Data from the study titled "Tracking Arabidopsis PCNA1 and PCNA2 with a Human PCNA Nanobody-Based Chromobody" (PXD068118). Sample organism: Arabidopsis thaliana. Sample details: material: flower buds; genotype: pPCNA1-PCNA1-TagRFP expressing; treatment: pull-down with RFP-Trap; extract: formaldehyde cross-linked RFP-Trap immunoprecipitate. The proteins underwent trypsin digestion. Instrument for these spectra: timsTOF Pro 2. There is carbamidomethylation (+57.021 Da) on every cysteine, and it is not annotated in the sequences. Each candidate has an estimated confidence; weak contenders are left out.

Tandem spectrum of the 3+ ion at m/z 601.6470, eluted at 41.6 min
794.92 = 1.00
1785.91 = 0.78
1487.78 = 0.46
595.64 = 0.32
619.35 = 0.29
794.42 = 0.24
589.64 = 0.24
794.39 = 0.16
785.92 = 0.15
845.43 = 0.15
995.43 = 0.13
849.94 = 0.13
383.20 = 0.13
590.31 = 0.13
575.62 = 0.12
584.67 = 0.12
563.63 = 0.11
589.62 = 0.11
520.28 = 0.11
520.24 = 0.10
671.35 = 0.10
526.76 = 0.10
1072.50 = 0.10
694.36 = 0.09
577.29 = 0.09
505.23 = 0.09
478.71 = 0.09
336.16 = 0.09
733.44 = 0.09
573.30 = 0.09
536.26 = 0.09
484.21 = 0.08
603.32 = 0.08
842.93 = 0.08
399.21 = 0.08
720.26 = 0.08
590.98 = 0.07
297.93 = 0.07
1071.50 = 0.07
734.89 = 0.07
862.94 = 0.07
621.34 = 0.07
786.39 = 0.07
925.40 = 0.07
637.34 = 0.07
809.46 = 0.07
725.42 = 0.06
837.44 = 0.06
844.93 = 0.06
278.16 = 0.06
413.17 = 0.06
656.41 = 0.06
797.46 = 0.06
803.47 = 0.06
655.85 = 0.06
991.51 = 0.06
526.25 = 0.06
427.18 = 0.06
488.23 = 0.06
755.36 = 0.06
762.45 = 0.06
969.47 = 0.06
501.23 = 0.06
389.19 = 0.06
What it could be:
#1 NTTVDKPEDAIVIEMK (very likely)
Modified residues: none; Elemental formula: C77H131N19O28S; Monoisotopic mass: 1801.9132 Da; Matched intensity: 21%; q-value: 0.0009; Termini: one end was not made by the enzyme; Order taken from the database: T3-V4, D5-D9, I13-K16
Identified fragments:
794.92 = 1.00 [unknown]
1785.91 = 0.78 [unknown]
1487.78 = 0.46 [unknown]
595.64 = 0.32 [p-18^3]
619.35 = 0.29 [y5]
794.42 = 0.24 [y14^2]
589.64 = 0.24 [unknown]
794.39 = 0.16 [unknown]
785.92 = 0.15 [y14-17^2]
845.43 = 0.15 [unknown]
995.43 = 0.13 [unknown]
849.94 = 0.13 [unknown]
383.20 = 0.13 [unknown]
590.31 = 0.13 [unknown]
575.62 = 0.12 [unknown]
584.67 = 0.12 [unknown]
563.63 = 0.11 [y15^3]
589.62 = 0.11 [unknown]
520.28 = 0.11 [y4]
520.24 = 0.10 [unknown]
671.35 = 0.10 [unknown]
526.76 = 0.10 [unknown]
1072.50 = 0.10 [b10 isotope]
694.36 = 0.09 [y12^2]
577.29 = 0.09 [unknown]
505.23 = 0.09 [unknown]
478.71 = 0.09 [unknown]
336.16 = 0.09 [unknown]
733.44 = 0.09 [unknown]
573.30 = 0.09 [unknown]
536.26 = 0.09 [b10^2]
484.21 = 0.08 [unknown]
603.32 = 0.08 [unknown]
842.93 = 0.08 [unknown]
399.21 = 0.08 [unknown]
720.26 = 0.08 [unknown]
590.98 = 0.07 [unknown]
297.93 = 0.07 [unknown]
1071.50 = 0.07 [b10]
734.89 = 0.07 [y13-18^2]
862.94 = 0.07 [unknown]
621.34 = 0.07 [unknown]
786.39 = 0.07 [unknown]
925.40 = 0.07 [unknown]
637.34 = 0.07 [unknown]
809.46 = 0.07 [unknown]
725.42 = 0.06 [unknown]
837.44 = 0.06 [unknown]
844.93 = 0.06 [unknown]
278.16 = 0.06 [unknown]
413.17 = 0.06 [unknown]
656.41 = 0.06 [unknown]
797.46 = 0.06 [unknown]
803.47 = 0.06 [y7]
655.85 = 0.06 [unknown]
991.51 = 0.06 [unknown]
526.25 = 0.06 [unknown]
427.18 = 0.06 [unknown]
488.23 = 0.06 [unknown]
755.36 = 0.06 [unknown]
762.45 = 0.06 [unknown]
969.47 = 0.06 [unknown]
501.23 = 0.06 [unknown]
389.19 = 0.06 [y3-18]